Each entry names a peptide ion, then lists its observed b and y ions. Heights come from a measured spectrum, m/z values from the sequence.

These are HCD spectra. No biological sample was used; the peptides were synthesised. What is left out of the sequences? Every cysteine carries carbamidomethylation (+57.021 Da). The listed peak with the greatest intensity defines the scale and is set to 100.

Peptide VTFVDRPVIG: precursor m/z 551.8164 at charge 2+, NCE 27
189.12 : 17 [y2]
201.12 : 56 [b2]
348.19 : 9 [b3]
359.70 : 1 [b6++]
385.24 : 4 [y4]
408.22 : 4 [b7++]
447.26 : 3 [b4]
451.76 : 17 [y8++]
457.76 : 9 [b8++]
502.28 : 7 [y9++]
514.30 : 4 [b9++]
541.35 : 8 [y5]
656.37 : 54 [y6]
718.39 : 6 [b6]
755.44 : 58 [y7]
815.44 : 4 [b7]
902.51 : 100 [y8]
914.51 : 25 [b8]
1003.56 : 18 [y9]

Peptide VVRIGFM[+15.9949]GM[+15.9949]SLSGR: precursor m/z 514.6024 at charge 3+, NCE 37
175.12 : 25 [y1]
199.14 : 6 [b2]
232.14 : 9 [y2]
319.17 : 51 [y3]
355.25 : 18 [b3]
410.23 : 4 [b7++]
432.26 : 32 [y4]
438.74 : 3 [b8++]
468.33 : 4 [b4]
519.29 : 100 [y5]
525.35 : 19 [b5]
666.32 : 8 [y6]
672.42 : 61 [b6]
721.87 : 9 [y13++]
723.35 : 19 [y7]
819.45 : 7 [b7]
876.48 : 19 [b8]

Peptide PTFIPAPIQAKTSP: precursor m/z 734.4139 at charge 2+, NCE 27
116.07 : 5 [y1]
199.11 : 13 [b2]
203.10 : 4 [y2]
346.18 : 85 [b3]
421.24 : 2 [y8++]
459.26 : 53 [b4]
503.28 : 4 [y5]
505.29 : 8 [y10++]
556.31 : 3 [b5]
561.83 : 3 [y11++]
627.35 : 8 [b6]
631.34 : 3 [y6]
633.37 : 4 [b12++]
676.88 : 12 [b13++]
685.89 : 2 [y13++]
837.49 : 3 [b8]
841.48 : 13 [y8]
912.51 : 4 [y9]
965.55 : 2 [b9]
1009.57 : 100 [y10]
1036.58 : 3 [b10]
1122.65 : 5 [y11]
1164.68 : 1 [b11]
1265.73 : 1 [b12]
1269.72 : 3 [y12]
1352.76 : 2 [b13]
1370.77 : 1 [y13]

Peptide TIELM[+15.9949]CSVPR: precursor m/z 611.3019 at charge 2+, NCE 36
175.12 : 29 [y1]
215.14 : 100 [b2]
272.17 : 96 [y2]
344.18 : 31 [b3]
371.24 : 16 [y3]
383.17 : 10 [y6++]
439.71 : 4 [y7++]
458.27 : 37 [y4]
618.30 : 82 [y5]
765.34 : 45 [y6]
878.42 : 45 [y7]
1007.46 : 76 [y8]

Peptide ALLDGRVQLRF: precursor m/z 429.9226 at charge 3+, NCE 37
166.09 : 13 [y1]
185.13 : 18 [b2]
322.19 : 4 [y2]
413.24 : 4 [b4]
435.27 : 6 [y3]
438.26 : 100 [y7++]
495.78 : 54 [y8++]
552.32 : 60 [y9++]
563.33 : 14 [y4]
608.86 : 6 [y10++]
662.40 : 19 [y5]